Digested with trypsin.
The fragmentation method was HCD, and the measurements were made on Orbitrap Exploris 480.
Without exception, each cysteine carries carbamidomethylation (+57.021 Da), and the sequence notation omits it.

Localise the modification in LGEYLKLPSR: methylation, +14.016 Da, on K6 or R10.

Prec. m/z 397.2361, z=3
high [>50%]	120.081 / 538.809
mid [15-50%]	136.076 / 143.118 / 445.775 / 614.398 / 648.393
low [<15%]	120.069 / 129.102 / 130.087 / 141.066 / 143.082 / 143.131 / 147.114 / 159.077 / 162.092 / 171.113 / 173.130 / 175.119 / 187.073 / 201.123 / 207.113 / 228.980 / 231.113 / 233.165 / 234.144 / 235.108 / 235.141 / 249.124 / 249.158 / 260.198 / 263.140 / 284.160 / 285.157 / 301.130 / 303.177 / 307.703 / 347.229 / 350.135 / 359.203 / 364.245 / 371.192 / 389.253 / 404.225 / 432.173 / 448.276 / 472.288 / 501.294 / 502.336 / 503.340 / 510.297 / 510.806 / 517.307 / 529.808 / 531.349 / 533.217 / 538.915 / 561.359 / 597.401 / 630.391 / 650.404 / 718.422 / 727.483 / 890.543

Take y1 at 175.119, y3 at 359.203 and y4 at 472.288: this evidence fits K6 and not R10. Assigned site K6: LGEYLK[Methyl]LPSR.

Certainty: 90%
Interpreted peaks: 175.12 [y1]; 359.20 [y3]; 472.29 [y4]; 614.40 [y5]; 307.70 [y5++]; 727.48 [y6]; 364.25 [y6++]; 890.54 [y7]; 445.78 [y7++]; 510.30 [y8++]; 538.81 [y9++]; 171.11 [b2]; 718.42 [b6]; 501.29 [y8-H2O++]; 529.81 [y9-H2O++]; 143.12 [a2]; 350.14 [GEY internal]; 136.08 [Imm-Y]